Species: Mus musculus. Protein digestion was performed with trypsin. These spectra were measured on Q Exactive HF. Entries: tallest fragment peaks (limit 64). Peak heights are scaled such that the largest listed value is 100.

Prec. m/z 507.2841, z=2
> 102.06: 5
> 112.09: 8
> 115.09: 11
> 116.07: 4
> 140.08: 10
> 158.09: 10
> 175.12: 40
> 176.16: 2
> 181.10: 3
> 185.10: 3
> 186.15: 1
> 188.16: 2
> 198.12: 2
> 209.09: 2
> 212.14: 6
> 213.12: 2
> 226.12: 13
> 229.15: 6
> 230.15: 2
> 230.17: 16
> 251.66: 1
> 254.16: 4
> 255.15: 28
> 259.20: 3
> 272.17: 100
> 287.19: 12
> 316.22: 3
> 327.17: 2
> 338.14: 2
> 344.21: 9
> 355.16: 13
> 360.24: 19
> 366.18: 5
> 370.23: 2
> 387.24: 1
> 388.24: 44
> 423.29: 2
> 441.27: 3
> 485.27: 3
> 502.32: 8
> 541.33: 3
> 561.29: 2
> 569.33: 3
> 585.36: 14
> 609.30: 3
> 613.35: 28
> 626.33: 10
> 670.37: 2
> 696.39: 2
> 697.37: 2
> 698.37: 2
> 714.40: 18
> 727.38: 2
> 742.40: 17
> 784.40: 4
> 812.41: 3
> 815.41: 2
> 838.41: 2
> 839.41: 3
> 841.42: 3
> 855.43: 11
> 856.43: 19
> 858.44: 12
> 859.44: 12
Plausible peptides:
* [TMT6plex]-GTPQEPR: 0.99
Calculated mass: 1012.5504 Da | Precursor mass error: +3.2 ppm | Backbone bonds with an ion: 5 of 6 | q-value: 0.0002 | Source protein: Glutaredoxin-3 (Glrx3, Q9CQM9) | Protein's organism: Mus musculus | Observed mass: 1012.554 Da | Residues whose order the peaks leave open: P3-Q4
What each peak is: {"175.12": "y1", "272.17": "y2", "626.33": "y5", "727.38": "y6", "287.19": "b1", "388.24": "b2", "613.35": "b4", "742.40": "b5", "158.09": "y1-17", "254.16": "y2-18", "255.15": "y2-17", "609.30": "y5-17", "370.23": "b2-18", "259.20": "a1", "360.24": "a2", "585.36": "a4", "714.40": "a5", "198.12": "internal PQ-28", "226.12": "internal PQ", "327.17": "internal TPQ", "355.16": "internal PQE", "102.06": "imm E", "112.09": "imm R-17", "230.17": "intact tag"}